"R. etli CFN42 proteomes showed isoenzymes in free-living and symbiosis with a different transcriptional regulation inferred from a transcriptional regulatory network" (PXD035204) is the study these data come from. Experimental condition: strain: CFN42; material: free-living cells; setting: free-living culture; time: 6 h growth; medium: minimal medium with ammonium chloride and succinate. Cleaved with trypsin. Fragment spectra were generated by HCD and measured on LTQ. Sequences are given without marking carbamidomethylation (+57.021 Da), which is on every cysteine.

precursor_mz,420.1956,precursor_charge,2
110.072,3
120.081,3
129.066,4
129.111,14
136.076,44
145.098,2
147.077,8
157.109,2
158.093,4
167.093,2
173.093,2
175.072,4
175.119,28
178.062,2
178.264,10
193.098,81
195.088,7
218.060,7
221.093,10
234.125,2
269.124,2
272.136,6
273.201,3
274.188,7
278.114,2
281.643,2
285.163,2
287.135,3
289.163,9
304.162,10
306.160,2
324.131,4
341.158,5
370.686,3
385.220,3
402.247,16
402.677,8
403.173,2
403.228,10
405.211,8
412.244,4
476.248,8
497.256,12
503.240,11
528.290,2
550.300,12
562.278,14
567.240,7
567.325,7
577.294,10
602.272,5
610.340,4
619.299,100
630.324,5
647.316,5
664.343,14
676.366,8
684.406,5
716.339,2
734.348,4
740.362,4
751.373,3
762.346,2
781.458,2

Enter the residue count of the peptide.
It has 7 residues.

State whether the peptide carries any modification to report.
No, none to report.

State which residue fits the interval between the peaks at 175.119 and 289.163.
The interval measures 114.044 and matches asparagine (N), residue mass 114.043.

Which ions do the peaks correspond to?
136.076 → immonium Y
157.109 → y(1)-H2O
158.093 → y(1)-NH3
175.119 → y(1)
193.098 → a(2)
218.060 → internal-GC
221.093 → b(2)
272.136 → y(2)-NH3
278.114 → b(3)
281.643 → y(4) 2+
289.163 → y(2)
385.220 → y(3)-NH3
402.247 → y(3)
562.278 → y(4)
602.272 → y(5)-NH3
619.299 → y(5)

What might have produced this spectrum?
GYGCINR [98%]
Probably mixed in: SSNFVER/2 at m/z 419.71, with b(2) 175.072, y(2) 304.162, y(3) 403.228, y(4) 550.300, y(5) 664.343, y(6) 751.373